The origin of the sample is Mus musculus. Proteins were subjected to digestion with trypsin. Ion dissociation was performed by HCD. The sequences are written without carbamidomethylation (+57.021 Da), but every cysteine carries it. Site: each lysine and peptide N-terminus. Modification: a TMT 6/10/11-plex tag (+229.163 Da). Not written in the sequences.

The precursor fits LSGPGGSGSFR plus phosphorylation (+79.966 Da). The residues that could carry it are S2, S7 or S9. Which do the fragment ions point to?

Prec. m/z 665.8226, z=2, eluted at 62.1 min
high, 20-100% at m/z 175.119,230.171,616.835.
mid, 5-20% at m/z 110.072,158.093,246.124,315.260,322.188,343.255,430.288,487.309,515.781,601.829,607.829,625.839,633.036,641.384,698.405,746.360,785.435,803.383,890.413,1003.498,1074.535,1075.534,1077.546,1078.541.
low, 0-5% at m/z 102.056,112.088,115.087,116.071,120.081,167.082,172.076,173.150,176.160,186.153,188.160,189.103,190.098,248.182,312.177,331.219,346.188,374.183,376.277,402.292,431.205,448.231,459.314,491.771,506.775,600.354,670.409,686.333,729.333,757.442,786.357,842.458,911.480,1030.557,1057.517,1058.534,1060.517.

Placement on S9 fits b7 at 785.435 and b8 at 842.458; placement on S7 does not. It is S9, and not S2, that fits b2 at 430.288, b3 at 487.309 and b6 at 698.405. Site assignment: S9 (LSGPGGSGS[Phospho]FR).

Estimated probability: 0.99
Matched peaks: 112.088 [R-NH3 immonium]; 120.081 [F immonium]; 158.093 [y1-NH3]; 175.119 [y1]; 230.171 [whole tag]; 315.260 [a1]; 322.188 [y2]; 343.255 [b1]; 402.292 [a2]; 430.288 [b2]; 448.231 [y4-H3PO4]; 459.314 [a3]; 487.309 [b3]; 616.835 [precursor-H3PO4 2+]; 641.384 [b5]; 670.409 [a6]; 698.405 [b6]; 746.360 [y8-H3PO4]; 757.442 [a7]; 785.435 [b7]; 803.383 [y9-H3PO4]; 842.458 [b8]; 890.413 [y10-H3PO4]; 911.480 [b9-H3PO4]